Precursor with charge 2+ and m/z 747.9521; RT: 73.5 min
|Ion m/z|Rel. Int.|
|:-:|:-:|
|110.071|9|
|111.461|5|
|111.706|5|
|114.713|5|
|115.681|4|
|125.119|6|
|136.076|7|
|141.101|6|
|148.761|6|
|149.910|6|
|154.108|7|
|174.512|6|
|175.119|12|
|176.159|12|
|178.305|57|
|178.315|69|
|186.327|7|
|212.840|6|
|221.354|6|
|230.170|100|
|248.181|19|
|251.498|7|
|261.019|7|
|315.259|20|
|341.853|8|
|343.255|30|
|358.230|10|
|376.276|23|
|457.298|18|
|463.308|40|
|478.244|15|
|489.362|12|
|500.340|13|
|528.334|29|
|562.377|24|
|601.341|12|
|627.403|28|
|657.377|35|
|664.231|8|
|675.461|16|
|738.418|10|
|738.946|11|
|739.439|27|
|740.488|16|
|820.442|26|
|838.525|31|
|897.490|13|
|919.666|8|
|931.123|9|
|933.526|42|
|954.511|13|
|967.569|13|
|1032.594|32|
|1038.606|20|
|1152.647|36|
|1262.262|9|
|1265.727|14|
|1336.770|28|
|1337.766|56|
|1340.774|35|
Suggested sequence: [+229.1629]-INAEYLVSK[+229.1629]
Posterior probability: 0.99
Other candidates: none
PTMs: a TMT 6/10/11-plex tag on the N-terminus and a TMT 6/10/11-plex tag on K9
Calculated mass: 1493.8859 Da
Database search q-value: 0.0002
Precursor neutral mass: 1493.890 Da
Assignments:
- imm. Y, 136.08
- tag ion, 230.17
- a1, 315.26
- b1, 343.26
- y1, 376.28
- b2, 457.30
- y2, 463.31
- a3, 500.34
- b3, 528.33
- y3, 562.38
- b4, 657.38
- y4, 675.46
- parent-H2O²⁺, 738.95
- parent-NH3²⁺, 739.44
- b5, 820.44
- y5, 838.53
- b6, 933.53
- y6, 967.57
- b7, 1032.59
- y7, 1038.61
- y8, 1152.65

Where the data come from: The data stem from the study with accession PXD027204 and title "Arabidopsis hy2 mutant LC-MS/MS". The material is from Arabidopsis thaliana. Experimental condition: strain: Col-4; material: seedlings; genotype: wild type; medium: half-strength Murashige and Skoog, 1% sucrose, agar; fraction: 5. Proteins were digested with trypsin. For these measurements the instrument was Orbitrap Fusion Lumos and fragmentation was done by HCD.